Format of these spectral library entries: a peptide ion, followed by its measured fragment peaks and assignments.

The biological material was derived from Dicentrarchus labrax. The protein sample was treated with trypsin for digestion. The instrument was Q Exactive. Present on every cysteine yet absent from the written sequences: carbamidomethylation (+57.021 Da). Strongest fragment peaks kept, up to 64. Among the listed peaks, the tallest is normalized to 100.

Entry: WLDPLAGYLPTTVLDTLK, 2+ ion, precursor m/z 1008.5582
* Masse 143.1179 Int. 14
* Masse 147.1127 Int. 10 y1
* Masse 159.0917 Int. 39 immonium W
* Masse 171.1128 Int. 6
* Masse 175.1188 Int. 7
* Masse 183.1493 Int. 44 internal PL-28
* Masse 200.1435 Int. 6
* Masse 201.1234 Int. 6 internal TV
* Masse 211.1445 Int. 27 internal PL
* Masse 213.0874 Int. 9 internal DP
* Masse 230.1135 Int. 13
* Masse 244.1294 Int. 12
* Masse 255.1491 Int. 12
* Masse 272.1759 Int. 24 a2
* Masse 274.1026 Int. 6
* Masse 282.1812 Int. 23 internal PLA
* Masse 283.1438 Int. 7
* Masse 292.1284 Int. 9 internal AGY
* Masse 300.1707 Int. 10 b2
* Masse 310.1550 Int. 7
* Masse 326.1704 Int. 22 internal LDP
* Masse 339.2023 Int. 7 internal PLAG
* Masse 380.1606 Int. 8
* Masse 397.2085 Int. 16 internal DPLA
* Masse 398.1720 Int. 24
* Masse 399.2242 Int. 8 internal PTTV
* Masse 415.1986 Int. 21 b3
* Masse 454.2295 Int. 14
* Masse 474.2713 Int. 15
* Masse 476.2724 Int. 10 y4
* Masse 500.2499 Int. 6
* Masse 502.2654 Int. 15 internal PLAGY
* Masse 512.2512 Int. 7 b4
* Masse 512.3066 Int. 6 internal PTTVL
* Masse 587.3563 Int. 9
* Masse 589.3550 Int. 20 y5
* Masse 615.3513 Int. 8 internal PLAGYL
* Masse 617.2933 Int. 9
* Masse 627.3347 Int. 11 internal PTTVLD
* Masse 688.4221 Int. 7 y6
* Masse 696.3704 Int. 18 b6
* Masse 728.3834 Int. 7
* Masse 730.3793 Int. 9
* Masse 789.4722 Int. 8 y7
* Masse 823.4537 Int. 7
* Masse 871.4207 Int. 8
* Masse 872.4637 Int. 8
* Masse 916.4496 Int. 9 b8
* Masse 943.4990 Int. 14
* Masse 969.5601 Int. 10 y9-18
* Masse 987.5717 Int. 100 y9
* Masse 999.4847 Int. 6
* Masse 1100.6570 Int. 37 y10
* Masse 1149.5876 Int. 9
* Masse 1197.6235 Int. 6
* Masse 1263.7189 Int. 11 y11
* Masse 1264.7246 Int. 13 y11 isotope
* Masse 1320.7426 Int. 75 y12
* Masse 1391.7806 Int. 42 y13
* Masse 1489.6880 Int. 6
* Masse 1504.8615 Int. 8 y14
* Masse 1505.8699 Int. 10 y14 isotope
* Masse 1601.9165 Int. 18 y15
* Masse 1716.9513 Int. 7 y16
Estimated probability: 0.99

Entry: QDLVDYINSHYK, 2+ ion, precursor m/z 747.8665
* Masse 104.0532 Int. 18
* Masse 110.0715 Int. 82 immonium H
* Masse 120.0809 Int. 64
* Masse 129.1023 Int. 100 y1-18
* Masse 130.0863 Int. 27 y1-17
* Masse 131.0815 Int. 20
* Masse 131.1178 Int. 18
* Masse 133.0430 Int. 28
* Masse 136.0757 Int. 48 immonium Y
* Masse 145.0607 Int. 27
* Masse 147.1127 Int. 50 y1
* Masse 158.0924 Int. 20
* Masse 159.0763 Int. 17
* Masse 159.0917 Int. 34
* Masse 173.1284 Int. 25
* Masse 175.1187 Int. 75
* Masse 197.1029 Int. 17
* Masse 199.1805 Int. 21
* Masse 201.1232 Int. 26
* Masse 202.0818 Int. 57
* Masse 204.1340 Int. 23
* Masse 215.1388 Int. 23
* Masse 216.0980 Int. 40 a2
* Masse 226.0818 Int. 23 b2-18
* Masse 226.1184 Int. 18
* Masse 227.0663 Int. 17 b2-17
* Masse 235.1185 Int. 17
* Masse 240.1345 Int. 16
* Masse 242.1497 Int. 26
* Masse 244.0926 Int. 62 b2
* Masse 257.1242 Int. 21
* Masse 262.1513 Int. 22
* Masse 329.1814 Int. 15 a3
* Masse 340.1500 Int. 33 b3-17
* Masse 357.1763 Int. 47 b3
* Masse 389.2510 Int. 21
* Masse 411.2225 Int. 16
* Masse 438.2353 Int. 17 b4-18
* Masse 447.2350 Int. 15 y3
* Masse 518.2927 Int. 45
* Masse 602.3616 Int. 28
* Masse 648.3074 Int. 27 y5
* Masse 679.3483 Int. 18
* Masse 717.3870 Int. 41
* Masse 738.8574 Int. 20 parent-18(2+)
* Masse 761.3934 Int. 25 y6
* Masse 792.4322 Int. 36
* Masse 830.4721 Int. 28
* Masse 842.3155 Int. 22
* Masse 861.4083 Int. 19
* Masse 862.4158 Int. 21
* Masse 924.4554 Int. 49 y7
* Masse 966.4846 Int. 22
* Masse 977.4424 Int. 52
* Masse 992.5463 Int. 38
* Masse 998.4502 Int. 25
* Masse 1039.4839 Int. 47 y8
* Masse 1063.5824 Int. 19
* Masse 1073.5529 Int. 21
* Masse 1138.5496 Int. 25 y9
* Masse 1160.5872 Int. 32
* Masse 1161.5857 Int. 33
* Masse 1281.6102 Int. 25
* Masse 1320.6154 Int. 16
Estimated probability: 0.99

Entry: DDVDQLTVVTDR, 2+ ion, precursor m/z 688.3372
* Masse 101.0714 Int. 13 immonium Q
* Masse 110.0715 Int. 36
* Masse 120.0808 Int. 12
* Masse 129.1023 Int. 82
* Masse 130.0864 Int. 9
* Masse 133.0431 Int. 7
* Masse 136.0755 Int. 24
* Masse 141.1021 Int. 13
* Masse 143.1177 Int. 7
* Masse 147.1128 Int. 17
* Masse 155.0813 Int. 8
* Masse 157.1333 Int. 24
* Masse 158.0922 Int. 7 y1-17
* Masse 169.0972 Int. 12
* Masse 169.1335 Int. 8
* Masse 173.1286 Int. 11 internal TV-28
* Masse 175.1189 Int. 58 y1
* Masse 185.0556 Int. 15
* Masse 185.1283 Int. 14
* Masse 187.1077 Int. 9 internal DV-28
* Masse 197.1282 Int. 7
* Masse 201.1230 Int. 7 internal TV
* Masse 202.0819 Int. 13
* Masse 203.0664 Int. 19 a2
* Masse 204.1347 Int. 7
* Masse 209.0919 Int. 11
* Masse 215.1026 Int. 9 internal DV
* Masse 221.1285 Int. 8
* Masse 226.1184 Int. 30
* Masse 231.0610 Int. 47 b2
* Masse 244.0925 Int. 15 internal DQ
* Masse 244.1286 Int. 13
* Masse 284.1238 Int. 9
* Masse 286.1031 Int. 10
* Masse 330.1292 Int. 20 b3
* Masse 333.1873 Int. 13
* Masse 357.1758 Int. 9 internal DQL
* Masse 359.1563 Int. 8
* Masse 391.1931 Int. 24 y3
* Masse 445.1552 Int. 15 b4
* Masse 446.2742 Int. 12
* Masse 490.2611 Int. 44 y4
* Masse 558.3604 Int. 7
* Masse 573.2148 Int. 9 b5
* Masse 589.3296 Int. 29 y5
* Masse 632.3502 Int. 22
* Masse 673.3289 Int. 7
* Masse 690.3770 Int. 100 y6
* Masse 767.3636 Int. 14
* Masse 795.4131 Int. 24
* Masse 803.4606 Int. 52 y7
* Masse 822.8755 Int. 7
* Masse 831.8832 Int. 15
* Masse 844.3753 Int. 7
* Masse 885.4771 Int. 7
* Masse 894.4437 Int. 7
* Masse 914.4968 Int. 12 y8-17
* Masse 922.4702 Int. 8
* Masse 931.5163 Int. 19 y8
* Masse 1015.5012 Int. 17
* Masse 1022.5015 Int. 9
* Masse 1046.5471 Int. 38 y9
* Masse 1130.5294 Int. 16
* Masse 1131.5295 Int. 16
Estimated probability: 0.99